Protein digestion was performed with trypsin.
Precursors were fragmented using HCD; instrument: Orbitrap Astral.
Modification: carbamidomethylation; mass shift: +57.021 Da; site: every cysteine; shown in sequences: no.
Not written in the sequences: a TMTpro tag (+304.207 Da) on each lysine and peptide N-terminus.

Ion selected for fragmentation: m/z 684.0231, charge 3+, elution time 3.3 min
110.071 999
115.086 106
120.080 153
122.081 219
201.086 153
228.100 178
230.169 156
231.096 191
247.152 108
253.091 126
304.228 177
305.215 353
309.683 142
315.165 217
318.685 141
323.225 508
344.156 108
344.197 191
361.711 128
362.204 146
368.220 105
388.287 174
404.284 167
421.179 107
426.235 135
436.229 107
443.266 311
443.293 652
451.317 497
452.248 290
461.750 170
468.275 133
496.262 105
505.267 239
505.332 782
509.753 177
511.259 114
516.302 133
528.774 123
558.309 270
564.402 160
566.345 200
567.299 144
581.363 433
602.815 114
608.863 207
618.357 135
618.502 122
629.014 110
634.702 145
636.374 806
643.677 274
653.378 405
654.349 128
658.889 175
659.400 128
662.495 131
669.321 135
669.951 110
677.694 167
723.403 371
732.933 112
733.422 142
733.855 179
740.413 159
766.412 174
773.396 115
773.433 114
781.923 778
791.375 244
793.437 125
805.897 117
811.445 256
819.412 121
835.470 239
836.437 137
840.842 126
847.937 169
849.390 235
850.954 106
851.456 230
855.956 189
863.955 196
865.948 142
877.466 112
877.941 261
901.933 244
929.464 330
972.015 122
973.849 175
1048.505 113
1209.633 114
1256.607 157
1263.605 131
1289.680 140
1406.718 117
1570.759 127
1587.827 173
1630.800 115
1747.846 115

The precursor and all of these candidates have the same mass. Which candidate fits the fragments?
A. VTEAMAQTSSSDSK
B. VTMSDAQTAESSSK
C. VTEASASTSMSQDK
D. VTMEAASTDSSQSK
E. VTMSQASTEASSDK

Option E: VTMSQASTEASSDK.

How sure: almost certain, 99%
Peaks accounted for:
tag ion	305.215
y3-NH3(2+)	318.685
y4-H2O(2+)	361.711
b1	404.284
y1	451.317
y6-H2O(2+)	461.750
b2	505.332
y2	566.345
b3-H2O	618.357
b3	636.374
y3	653.378
b4	723.403
y4	740.413
y5-H2O	793.437
y5	811.445
b5	851.456